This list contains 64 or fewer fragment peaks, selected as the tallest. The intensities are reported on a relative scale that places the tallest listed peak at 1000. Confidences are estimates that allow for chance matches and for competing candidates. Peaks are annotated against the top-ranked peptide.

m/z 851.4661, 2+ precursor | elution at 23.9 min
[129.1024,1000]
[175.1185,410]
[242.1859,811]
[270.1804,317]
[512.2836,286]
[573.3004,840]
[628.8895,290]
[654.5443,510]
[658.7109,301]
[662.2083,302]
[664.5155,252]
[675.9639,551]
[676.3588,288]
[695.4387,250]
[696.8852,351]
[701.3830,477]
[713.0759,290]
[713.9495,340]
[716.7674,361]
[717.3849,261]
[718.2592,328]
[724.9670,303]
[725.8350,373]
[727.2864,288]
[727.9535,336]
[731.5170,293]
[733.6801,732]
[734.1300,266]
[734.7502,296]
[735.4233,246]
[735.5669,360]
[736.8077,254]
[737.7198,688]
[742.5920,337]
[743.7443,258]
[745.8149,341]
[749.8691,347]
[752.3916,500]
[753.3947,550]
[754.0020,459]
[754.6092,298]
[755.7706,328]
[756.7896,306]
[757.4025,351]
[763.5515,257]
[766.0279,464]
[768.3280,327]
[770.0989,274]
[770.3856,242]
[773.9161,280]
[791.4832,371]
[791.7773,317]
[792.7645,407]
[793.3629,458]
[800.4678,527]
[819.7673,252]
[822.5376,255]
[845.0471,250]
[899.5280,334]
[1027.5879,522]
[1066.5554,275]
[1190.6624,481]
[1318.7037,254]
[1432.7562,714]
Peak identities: 129.1024 -> a1, 175.1185 -> y1, 242.1859 -> a2, 270.1804 -> b2, 512.2836 -> b4, 573.3004 -> y5, 701.3830 -> y6, 800.4678 -> y7, 899.5280 -> y8, 1027.5879 -> y9, 1190.6624 -> y10, 1318.7037 -> y11, 1432.7562 -> y12
Assignment: [+57.0215]-VINQYQVVKPTAER
Certainty: about even, 60%
Not ruled out: another sequence or form (about even, 40%)

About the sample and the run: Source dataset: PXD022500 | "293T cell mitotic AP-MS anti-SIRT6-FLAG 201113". This sample is of Homo sapiens origin. Sample details: strain: HEK293T; material: cells; treatment: paclitaxel (mitotic arrest); time: mitosis; medium: DMEM with 10% fetal bovine serum; extract: anti-FLAG immunoprecipitation, in-gel digest. The digest was prepared with trypsin. Recorded with HCD fragmentation (instrument: Q Exactive HF).